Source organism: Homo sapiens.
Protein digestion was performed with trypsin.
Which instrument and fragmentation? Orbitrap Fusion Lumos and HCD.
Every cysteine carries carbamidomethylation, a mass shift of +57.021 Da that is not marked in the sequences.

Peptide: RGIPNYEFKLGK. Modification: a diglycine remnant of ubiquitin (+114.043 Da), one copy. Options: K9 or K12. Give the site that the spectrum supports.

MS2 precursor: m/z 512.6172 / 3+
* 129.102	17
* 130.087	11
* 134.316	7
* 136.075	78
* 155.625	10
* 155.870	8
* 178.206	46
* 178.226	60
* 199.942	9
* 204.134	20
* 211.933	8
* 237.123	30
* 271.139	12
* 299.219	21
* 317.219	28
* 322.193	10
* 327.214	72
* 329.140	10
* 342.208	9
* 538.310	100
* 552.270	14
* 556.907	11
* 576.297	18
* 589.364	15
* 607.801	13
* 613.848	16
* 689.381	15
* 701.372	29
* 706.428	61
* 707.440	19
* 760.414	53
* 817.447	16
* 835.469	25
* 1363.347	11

A modification at K9 accounts for y2 at 204.134 and y3 at 317.219, whereas one at K12 does not. The modified site is K9, giving RGIPNYEFK[GG]LGK.

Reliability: near certain
Fragment ions: 129.102: y1-H2O; 130.087: y1-NH3; 136.075: imm(Y); 204.134: y2; 299.219: a3; 317.219: y3; 327.214: b3; 538.310: b5; 701.372: b6; 706.428: y5; 835.469: y6